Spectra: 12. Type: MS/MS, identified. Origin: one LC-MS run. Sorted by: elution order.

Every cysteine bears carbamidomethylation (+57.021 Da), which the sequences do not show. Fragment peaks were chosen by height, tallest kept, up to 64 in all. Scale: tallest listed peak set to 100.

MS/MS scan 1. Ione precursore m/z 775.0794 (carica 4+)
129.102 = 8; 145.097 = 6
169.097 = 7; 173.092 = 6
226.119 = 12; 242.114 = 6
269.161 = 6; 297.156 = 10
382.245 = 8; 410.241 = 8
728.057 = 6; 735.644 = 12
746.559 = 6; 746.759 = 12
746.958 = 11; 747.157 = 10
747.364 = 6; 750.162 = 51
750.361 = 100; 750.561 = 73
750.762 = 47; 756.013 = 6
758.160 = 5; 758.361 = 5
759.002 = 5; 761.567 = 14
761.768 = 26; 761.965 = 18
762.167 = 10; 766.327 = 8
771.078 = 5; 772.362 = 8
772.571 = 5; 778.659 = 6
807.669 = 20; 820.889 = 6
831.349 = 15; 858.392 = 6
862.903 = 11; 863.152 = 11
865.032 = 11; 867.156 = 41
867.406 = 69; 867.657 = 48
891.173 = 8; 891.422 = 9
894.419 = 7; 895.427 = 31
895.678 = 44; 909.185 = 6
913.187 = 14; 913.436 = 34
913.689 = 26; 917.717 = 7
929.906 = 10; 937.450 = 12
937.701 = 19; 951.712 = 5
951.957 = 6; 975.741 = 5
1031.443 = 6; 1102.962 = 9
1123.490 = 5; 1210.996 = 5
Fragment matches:
* 145.097 = a2
* 173.092 = b2
* 242.114 = b3-18
* 735.644 = y23^3
* 778.659 = y24^3
* 807.669 = y25^3
* 831.349 = y26^3
* 865.032 = y27^3
* 917.717 = y29^3
* 929.906 = y19^2
* 975.741 = y31^3
* 1102.962 = y23^2
* 1210.996 = y25^2
Plausible peptides: {"ATSSGTTASEGSSDGSGNHNEGSTGREGTGEGR": "probable, 90%"}
Share of listed intensity explained: 11%; Order not fixed by the main ion series: A1-T2, G5-T6, G11-D14, G15-R33

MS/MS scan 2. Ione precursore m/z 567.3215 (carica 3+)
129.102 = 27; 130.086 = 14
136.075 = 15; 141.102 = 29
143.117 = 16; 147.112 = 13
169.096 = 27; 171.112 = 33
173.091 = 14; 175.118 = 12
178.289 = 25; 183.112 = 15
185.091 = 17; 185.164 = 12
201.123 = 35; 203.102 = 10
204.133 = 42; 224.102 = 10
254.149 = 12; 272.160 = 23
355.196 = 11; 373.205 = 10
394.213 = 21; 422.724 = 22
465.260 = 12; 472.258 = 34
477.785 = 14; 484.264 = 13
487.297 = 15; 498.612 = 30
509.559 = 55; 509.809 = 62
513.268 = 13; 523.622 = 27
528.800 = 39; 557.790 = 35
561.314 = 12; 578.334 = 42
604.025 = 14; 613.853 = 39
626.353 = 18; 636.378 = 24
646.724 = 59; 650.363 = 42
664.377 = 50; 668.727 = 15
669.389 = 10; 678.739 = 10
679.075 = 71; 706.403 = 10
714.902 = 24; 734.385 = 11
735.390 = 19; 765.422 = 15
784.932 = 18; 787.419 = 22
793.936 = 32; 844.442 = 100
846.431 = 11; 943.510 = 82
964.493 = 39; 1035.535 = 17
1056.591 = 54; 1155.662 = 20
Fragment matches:
* 136.075 = imm(Y)
* 143.117 = a2
* 171.112 = b2
* 173.091 = int. TA
* 175.118 = y1
* 185.091 = int. TT-18
* 203.102 = int. TT
* 254.149 = b3-18
* 272.160 = b3
* 355.196 = b4-18
* 373.205 = b4
* 394.213 = y6^2
* 422.724 = y7^2
* 472.258 = y8^2
* 487.297 = y4
* 528.800 = y9^2
* 561.314 = prec-18^3
* 578.334 = y10^2
* 613.853 = y11^2
* 626.353 = b7-18
* 650.363 = y5
* 664.377 = y12^2
* 714.902 = y13^2
* 765.422 = y14^2
* 784.932 = y15-18^2
* 787.419 = y6
* 793.936 = y15^2
* 844.442 = y7
* 943.510 = y8
* 1056.591 = y9
* 1155.662 = y10
Plausible peptides: {"LGTTTAVIVGHYQLAR": "secure, 99%"}
Share of listed intensity explained: 52%; Order not fixed by the main ion series: Q13-A15

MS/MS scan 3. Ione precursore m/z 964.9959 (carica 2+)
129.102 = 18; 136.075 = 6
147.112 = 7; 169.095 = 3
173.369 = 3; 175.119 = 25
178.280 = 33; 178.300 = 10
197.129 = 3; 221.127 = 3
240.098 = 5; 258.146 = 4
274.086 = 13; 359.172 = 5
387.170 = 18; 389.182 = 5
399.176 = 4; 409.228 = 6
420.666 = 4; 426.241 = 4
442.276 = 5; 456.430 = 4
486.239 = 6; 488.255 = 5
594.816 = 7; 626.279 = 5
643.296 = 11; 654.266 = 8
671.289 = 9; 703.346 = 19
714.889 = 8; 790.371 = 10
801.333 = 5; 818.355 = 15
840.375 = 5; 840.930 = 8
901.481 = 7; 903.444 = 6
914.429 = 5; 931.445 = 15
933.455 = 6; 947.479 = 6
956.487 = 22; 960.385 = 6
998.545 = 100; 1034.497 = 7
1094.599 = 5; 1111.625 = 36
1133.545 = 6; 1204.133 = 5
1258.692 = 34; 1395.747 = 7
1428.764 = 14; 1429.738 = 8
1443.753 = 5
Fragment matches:
* 175.119 = y1
* 221.127 = a2
* 389.182 = int. SLMG
* 399.176 = int. NHF
* 442.276 = y4
* 643.296 = a6
* 654.266 = b6-17
* 671.289 = b6
* 801.333 = b7-17
* 818.355 = b7
* 840.930 = y16^2
* 901.481 = y9
* 903.444 = a8
* 931.445 = b8
* 956.487 = prec-17^2
* 998.545 = y10
* 1094.599 = y11-17
* 1111.625 = y11
* 1258.692 = y12
* 1395.747 = y13
Plausible peptides: {"TFGNNHFLPGASLMGPLR": "probable, 90%"}
Share of listed intensity explained: 54%; Order not fixed by the main ion series: T1-F2, G3-N5, G10-M14, G15-L17

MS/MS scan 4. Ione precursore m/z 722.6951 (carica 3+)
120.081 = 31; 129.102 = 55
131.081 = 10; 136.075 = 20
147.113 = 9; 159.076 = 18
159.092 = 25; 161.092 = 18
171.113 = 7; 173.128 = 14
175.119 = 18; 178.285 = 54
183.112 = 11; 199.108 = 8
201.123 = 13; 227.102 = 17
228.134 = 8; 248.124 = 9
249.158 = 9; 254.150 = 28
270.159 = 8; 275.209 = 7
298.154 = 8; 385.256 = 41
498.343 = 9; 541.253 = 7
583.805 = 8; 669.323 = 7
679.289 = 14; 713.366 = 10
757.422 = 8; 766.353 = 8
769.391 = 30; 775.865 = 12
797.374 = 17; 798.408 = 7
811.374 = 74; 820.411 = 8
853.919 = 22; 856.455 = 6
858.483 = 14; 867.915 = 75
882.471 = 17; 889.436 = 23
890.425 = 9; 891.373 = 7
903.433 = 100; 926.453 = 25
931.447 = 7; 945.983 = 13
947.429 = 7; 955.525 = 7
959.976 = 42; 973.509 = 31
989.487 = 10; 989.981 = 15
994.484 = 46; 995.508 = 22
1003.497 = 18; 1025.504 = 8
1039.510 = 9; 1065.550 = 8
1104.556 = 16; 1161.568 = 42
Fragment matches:
* 120.081 = imm(F)
* 161.092 = y2
* 248.124 = y3
* 679.289 = b5
* 811.374 = b13^2
* 867.915 = b14^2
* 891.373 = b7
* 903.433 = b15^2
* 959.976 = b16^2
* 994.484 = b17-18^2
* 1003.497 = b17^2
Plausible peptides: {"FMERDPDELRFNAIALSAA": "probable, 90%"}
Share of listed intensity explained: 34%; Order not fixed by the main ion series: F1-D5, P6-D7, E8-A13

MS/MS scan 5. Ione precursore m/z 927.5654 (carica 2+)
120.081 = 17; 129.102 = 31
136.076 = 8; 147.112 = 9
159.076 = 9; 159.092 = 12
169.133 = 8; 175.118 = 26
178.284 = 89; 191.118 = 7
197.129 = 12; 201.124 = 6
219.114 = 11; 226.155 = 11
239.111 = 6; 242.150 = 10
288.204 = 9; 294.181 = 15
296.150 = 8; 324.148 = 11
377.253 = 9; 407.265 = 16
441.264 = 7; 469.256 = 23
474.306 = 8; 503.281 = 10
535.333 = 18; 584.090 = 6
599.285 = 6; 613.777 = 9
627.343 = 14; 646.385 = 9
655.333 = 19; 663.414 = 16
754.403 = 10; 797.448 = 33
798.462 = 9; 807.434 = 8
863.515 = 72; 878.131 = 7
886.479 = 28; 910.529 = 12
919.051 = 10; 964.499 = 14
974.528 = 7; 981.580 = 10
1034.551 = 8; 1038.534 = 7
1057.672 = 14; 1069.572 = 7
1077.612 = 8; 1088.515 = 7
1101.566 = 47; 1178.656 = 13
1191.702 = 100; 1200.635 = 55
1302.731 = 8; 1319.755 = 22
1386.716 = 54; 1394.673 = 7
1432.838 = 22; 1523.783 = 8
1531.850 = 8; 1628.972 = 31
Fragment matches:
* 175.118 = y1
* 226.155 = b2
* 294.181 = int. PPV
* 407.265 = int. PPVL
* 474.306 = y4
* 646.385 = b6-17
* 663.414 = b6
* 797.448 = y7
* 863.515 = y16^2
* 910.529 = y8
* 919.051 = prec-17^2
* 981.580 = y9
* 1057.672 = b10
* 1077.612 = y10-17
* 1191.702 = y11
* 1302.731 = y12-17
* 1319.755 = y12
* 1432.838 = y13
* 1628.972 = y15
Plausible peptides: {"KPPVLQPLALPPELSVR": "secure, 99%"}
Share of listed intensity explained: 39%; Order not fixed by the main ion series: P3-V4, P7-L8, P11-E13, L14-V16
Likely also present: AFIHWVSQPLVCEIR/2 at m/z 927.99, with b2 219.114, y2 288.204, b4 469.256, b5 655.333, b6 754.403, y7 886.479, y9 1101.566, y10 1200.635, y11 1386.716

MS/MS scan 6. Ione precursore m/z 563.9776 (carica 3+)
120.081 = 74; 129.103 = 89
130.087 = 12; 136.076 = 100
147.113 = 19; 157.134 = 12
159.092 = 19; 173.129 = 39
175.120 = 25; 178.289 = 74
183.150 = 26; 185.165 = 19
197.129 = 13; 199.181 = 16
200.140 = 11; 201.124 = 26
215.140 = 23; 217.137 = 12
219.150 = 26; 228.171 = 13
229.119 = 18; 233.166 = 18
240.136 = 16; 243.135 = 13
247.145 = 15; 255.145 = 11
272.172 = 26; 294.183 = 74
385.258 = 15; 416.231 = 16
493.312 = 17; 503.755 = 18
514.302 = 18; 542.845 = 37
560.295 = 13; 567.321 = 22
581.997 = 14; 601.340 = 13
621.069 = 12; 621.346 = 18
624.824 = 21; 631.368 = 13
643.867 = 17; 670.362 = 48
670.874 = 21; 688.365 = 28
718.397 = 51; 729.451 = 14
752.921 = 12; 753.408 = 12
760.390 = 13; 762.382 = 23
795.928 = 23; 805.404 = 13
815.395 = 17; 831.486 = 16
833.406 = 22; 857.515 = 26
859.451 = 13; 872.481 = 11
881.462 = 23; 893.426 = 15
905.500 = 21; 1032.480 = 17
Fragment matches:
* 120.081 = imm(F)
* 129.103 = y1-18
* 130.087 = y1-17
* 147.113 = y1
* 219.150 = a2
* 247.145 = b2
* 631.368 = y5
* 718.397 = y6
* 795.928 = y13^2
* 831.486 = y7
* 859.451 = b7
Plausible peptides: {"VFDRQNVLSLLEEK": "probable, 90%"}
Share of listed intensity explained: 23%; Order not fixed by the main ion series: D3-V7, L10-E13

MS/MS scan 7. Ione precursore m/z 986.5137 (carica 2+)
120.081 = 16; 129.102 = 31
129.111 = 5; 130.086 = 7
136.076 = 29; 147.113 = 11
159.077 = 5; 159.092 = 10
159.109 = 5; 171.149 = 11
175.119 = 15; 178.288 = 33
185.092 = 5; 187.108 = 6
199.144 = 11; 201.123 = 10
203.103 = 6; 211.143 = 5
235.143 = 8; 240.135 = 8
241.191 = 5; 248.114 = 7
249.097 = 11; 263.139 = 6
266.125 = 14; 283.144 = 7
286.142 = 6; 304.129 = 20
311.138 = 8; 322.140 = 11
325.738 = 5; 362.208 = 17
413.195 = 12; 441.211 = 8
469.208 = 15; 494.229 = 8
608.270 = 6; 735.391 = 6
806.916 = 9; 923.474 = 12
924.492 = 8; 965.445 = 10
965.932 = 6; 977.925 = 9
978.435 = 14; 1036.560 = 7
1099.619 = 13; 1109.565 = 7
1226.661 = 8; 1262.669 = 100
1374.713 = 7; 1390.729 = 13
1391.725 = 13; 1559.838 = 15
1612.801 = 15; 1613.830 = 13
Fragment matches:
* 120.081 = imm(F)
* 136.076 = imm(Y)
* 159.077 = b2
* 175.119 = y1
* 304.129 = b3-18
* 322.140 = b3
* 441.211 = a4
* 469.208 = b4
* 1262.669 = y11
* 1390.729 = y12
* 1391.725 = y12 13C
Plausible peptides: {"ASYFLQPELTTSQLAFR": "probable, 90%"}
Share of listed intensity explained: 36%; Order not fixed by the main ion series: A1-S2, P7-F16

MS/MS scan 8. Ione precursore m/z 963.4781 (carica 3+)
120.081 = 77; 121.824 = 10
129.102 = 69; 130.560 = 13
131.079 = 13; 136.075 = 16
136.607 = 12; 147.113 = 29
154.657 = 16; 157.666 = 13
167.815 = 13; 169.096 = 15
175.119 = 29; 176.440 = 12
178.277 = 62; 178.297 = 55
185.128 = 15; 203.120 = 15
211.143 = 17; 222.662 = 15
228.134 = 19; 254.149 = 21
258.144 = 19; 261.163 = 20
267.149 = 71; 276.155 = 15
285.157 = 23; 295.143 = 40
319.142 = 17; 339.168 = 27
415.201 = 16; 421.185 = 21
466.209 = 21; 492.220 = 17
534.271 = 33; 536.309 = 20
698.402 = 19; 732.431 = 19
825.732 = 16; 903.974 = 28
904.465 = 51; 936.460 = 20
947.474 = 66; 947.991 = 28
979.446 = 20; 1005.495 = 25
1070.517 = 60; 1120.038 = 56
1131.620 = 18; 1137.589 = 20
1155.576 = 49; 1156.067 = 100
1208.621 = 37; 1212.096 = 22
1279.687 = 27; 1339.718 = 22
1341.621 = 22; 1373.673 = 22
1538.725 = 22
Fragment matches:
* 120.081 = imm(F)
* 129.102 = y1-18
* 136.075 = imm(Y)
* 147.113 = y1
* 258.144 = y2-18
* 267.149 = a2
* 276.155 = y2
* 285.157 = int. GNL
* 295.143 = b2
* 319.142 = int. FGN
* 466.209 = b4
* 536.309 = y4
* 732.431 = y6
* 903.974 = y14^2
* 947.474 = y15^2
* 1070.517 = y17^2
* 1120.038 = y18^2
* 1155.576 = y19^2
* 1212.096 = y20^2
Plausible peptides: {"FFGNLAVMDSPQQICERYPVFLEK": "probable, 90%"}
Share of listed intensity explained: 43%; Order not fixed by the main ion series: G3-N4, M8-D9, P11-Y18, P19-V20, F21-L22

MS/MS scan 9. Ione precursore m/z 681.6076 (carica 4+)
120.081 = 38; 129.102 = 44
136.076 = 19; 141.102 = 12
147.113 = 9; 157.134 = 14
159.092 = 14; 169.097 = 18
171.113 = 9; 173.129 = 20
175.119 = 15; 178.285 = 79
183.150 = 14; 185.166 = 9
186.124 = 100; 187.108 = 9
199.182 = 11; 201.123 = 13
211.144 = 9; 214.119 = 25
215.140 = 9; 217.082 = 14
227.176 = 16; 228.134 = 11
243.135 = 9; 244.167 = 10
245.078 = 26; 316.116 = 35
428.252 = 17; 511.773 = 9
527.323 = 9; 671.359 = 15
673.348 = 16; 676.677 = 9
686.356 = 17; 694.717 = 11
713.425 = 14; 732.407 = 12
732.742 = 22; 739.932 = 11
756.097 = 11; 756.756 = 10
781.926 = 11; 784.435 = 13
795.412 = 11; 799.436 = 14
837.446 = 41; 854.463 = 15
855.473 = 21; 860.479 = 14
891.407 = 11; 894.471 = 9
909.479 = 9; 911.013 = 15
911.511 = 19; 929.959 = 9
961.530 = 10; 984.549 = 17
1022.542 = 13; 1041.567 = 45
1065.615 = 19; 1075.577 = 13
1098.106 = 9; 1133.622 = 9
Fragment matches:
* 120.081 = imm(F)
* 136.076 = imm(Y)
* 175.119 = y1
* 183.150 = int. PL-28
* 186.124 = a2
* 211.144 = int. PL
* 214.119 = b2
* 217.082 = int. DE-28
* 228.134 = int. IN
* 245.078 = int. DE
* 316.116 = int. DEA
* 671.359 = y5
* 694.717 = y17^3
* 732.407 = y18^3
* 732.742 = y18^3 13C
* 739.932 = y12^2
* 756.097 = y19^3
* 784.435 = y6
* 837.446 = y21^3
* 854.463 = y14^2
* 855.473 = y7
* 911.013 = y15^2
* 911.511 = y15^2 13C
* 984.549 = y16^2
* 1041.567 = y17^2
* 1065.615 = y9
* 1098.106 = y18^2
* 1133.622 = y19^2
Plausible peptides: {"NVDEAINFINDREKPLALYVFSR": "secure, 99%"}
Share of listed intensity explained: 53%; Order not fixed by the main ion series: N1-V2, D3-E4, N10-D11, R12-K14, P15-L16, Y19-S22

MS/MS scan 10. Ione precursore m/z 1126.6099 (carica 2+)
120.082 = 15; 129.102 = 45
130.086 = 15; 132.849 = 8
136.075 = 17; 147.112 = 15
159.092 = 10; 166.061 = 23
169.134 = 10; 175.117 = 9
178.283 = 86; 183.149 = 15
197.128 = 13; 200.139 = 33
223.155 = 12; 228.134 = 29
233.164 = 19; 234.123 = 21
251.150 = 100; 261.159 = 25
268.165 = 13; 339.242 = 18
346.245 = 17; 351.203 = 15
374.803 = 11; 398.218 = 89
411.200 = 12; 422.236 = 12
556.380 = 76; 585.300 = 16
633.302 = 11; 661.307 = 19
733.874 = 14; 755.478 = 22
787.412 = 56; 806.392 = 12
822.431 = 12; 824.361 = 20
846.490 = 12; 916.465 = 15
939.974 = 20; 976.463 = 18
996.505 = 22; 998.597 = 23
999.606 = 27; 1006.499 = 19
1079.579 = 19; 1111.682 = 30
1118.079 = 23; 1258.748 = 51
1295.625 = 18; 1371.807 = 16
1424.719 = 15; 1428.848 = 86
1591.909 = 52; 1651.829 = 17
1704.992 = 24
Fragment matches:
* 120.082 = imm(F)
* 129.102 = y1-18
* 130.086 = y1-17
* 136.075 = imm(Y)
* 147.112 = y1
* 200.139 = y2-18
* 346.245 = y3
* 556.380 = y5
* 633.302 = a8
* 661.307 = b8
* 755.478 = y7
* 824.361 = b9
* 976.463 = b11-18
* 998.597 = y10
* 999.606 = y10 13C
* 1111.682 = y11
* 1118.079 = prec-17^2
* 1258.748 = y12
* 1428.848 = y14
* 1591.909 = y15
* 1704.992 = y16
Plausible peptides: {"MGGSSGALYGLFLTAAAQPLKAK": "probable, 90%"}
Share of listed intensity explained: 43%; Order not fixed by the main ion series: M1-A7, G10-L11, T14-A16, A17-Q18, P19-L20, K21-A22

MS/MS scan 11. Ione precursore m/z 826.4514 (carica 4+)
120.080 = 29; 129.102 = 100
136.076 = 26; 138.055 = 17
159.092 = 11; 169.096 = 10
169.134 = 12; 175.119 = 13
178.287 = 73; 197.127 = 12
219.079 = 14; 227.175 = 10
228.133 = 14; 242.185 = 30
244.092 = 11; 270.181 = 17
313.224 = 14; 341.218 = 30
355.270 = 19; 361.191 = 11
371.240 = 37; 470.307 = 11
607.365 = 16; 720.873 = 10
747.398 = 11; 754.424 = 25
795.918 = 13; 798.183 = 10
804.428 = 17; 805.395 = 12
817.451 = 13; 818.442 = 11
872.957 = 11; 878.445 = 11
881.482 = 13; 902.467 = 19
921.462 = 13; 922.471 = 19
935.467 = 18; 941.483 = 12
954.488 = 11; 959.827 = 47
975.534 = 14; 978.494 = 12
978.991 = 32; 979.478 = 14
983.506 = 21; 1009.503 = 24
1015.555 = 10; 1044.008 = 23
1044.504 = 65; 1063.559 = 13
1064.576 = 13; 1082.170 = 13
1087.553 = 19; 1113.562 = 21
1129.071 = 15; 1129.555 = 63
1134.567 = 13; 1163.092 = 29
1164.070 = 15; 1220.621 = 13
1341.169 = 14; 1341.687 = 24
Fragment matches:
* 120.080 = imm(F)
* 169.134 = b3-18^2
* 175.119 = y1
* 242.185 = b2
* 313.224 = int. KIA
* 341.218 = int. QIV
* 355.270 = b3
* 371.240 = y3
* 470.307 = y4
* 607.365 = y5
* 754.424 = y6
* 959.827 = y25^3
* 983.506 = y26^3
* 1113.562 = y19^2
* 1163.092 = y20^2
* 1341.169 = y23^2
Plausible peptides: {"IKIAPVDQIVTLMLDHMTNTSNIFHVPVR": "probable, 90%"}
Share of listed intensity explained: 28%; Order not fixed by the main ion series: I1-K2, P5-V6, D7-I9, T11-I23, P27-V28

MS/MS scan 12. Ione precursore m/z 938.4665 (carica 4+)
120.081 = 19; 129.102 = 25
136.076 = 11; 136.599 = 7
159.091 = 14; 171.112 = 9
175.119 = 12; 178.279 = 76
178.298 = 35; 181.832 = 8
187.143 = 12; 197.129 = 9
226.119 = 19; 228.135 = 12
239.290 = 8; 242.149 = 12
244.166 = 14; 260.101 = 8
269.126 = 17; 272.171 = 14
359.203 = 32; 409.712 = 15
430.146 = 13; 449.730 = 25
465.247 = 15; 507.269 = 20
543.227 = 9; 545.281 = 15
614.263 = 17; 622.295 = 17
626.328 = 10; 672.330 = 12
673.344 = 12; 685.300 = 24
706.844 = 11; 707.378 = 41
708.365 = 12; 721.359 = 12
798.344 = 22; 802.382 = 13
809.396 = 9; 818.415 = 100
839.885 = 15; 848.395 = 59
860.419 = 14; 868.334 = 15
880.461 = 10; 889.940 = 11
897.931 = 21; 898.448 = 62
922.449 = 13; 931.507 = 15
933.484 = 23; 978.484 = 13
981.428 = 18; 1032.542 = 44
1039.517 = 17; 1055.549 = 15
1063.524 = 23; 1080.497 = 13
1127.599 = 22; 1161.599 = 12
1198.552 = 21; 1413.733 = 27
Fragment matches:
* 120.081 = imm(F)
* 159.091 = imm(W)
* 175.119 = y1
* 226.119 = int. PAG
* 242.149 = int. LAG
* 272.171 = y2
* 359.203 = y3
* 449.730 = y7^2
* 545.281 = y4
* 672.330 = b12^2
* 673.344 = y5
* 839.885 = y18-17^2
* 848.395 = y18^2
* 897.931 = y19^2
* 898.448 = y7
* 922.449 = b17^2
* 1198.552 = y11
Plausible peptides: {"SEFFHLPSEVLGCVLAGLVPAGGGGTGGGEPQQWSPR": "probable, 90%"}
Share of listed intensity explained: 29%; Order not fixed by the main ion series: S1-G12, C13-G17, P20-T26, G27-E30, P31-Q32

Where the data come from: In terms of species, the sample is from Mus musculus. Conditions of this sample: material: chromatoid body from testis; genotype: Smg6 germ-cell conditional knockout (Ngn3-Cre); extract: DDX4 immunoprecipitation (chromatoid body isolation). Enzyme used for proteolysis: trypsin. Precursors were fragmented using HCD; instrument: LTQ Orbitrap Elite.